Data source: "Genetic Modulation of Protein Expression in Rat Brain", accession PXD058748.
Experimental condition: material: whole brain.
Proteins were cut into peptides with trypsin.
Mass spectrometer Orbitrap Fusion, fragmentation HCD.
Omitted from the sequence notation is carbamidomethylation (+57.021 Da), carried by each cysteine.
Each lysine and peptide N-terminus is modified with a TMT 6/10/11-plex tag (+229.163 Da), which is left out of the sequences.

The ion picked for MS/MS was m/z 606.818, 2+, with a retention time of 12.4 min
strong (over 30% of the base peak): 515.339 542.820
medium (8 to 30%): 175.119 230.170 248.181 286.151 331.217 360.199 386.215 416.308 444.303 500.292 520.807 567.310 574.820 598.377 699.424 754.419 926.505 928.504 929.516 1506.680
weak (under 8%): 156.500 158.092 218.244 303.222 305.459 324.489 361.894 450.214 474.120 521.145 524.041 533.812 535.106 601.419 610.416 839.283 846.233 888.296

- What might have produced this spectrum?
  TLAM(ox)TM(ox)QR 98%

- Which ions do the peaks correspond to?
  y1 (175.119) | y3 (450.214) | b1 (331.217) | b2 (444.303) | b3 (515.339) | y1-NH3 (158.092) | y2-NH3 (286.151) | y3-CH4SO (386.215) | b4-CH4SO (598.377) | b5-CH4SO (699.424) | a1 (303.222) | a2 (416.308) | p-CH4SO++ (574.820) | tag ion (230.170)

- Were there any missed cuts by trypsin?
  None.

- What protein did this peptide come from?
  Phosphatase and actin regulator 1 (Phactr1, P62024), residues 319 to 326.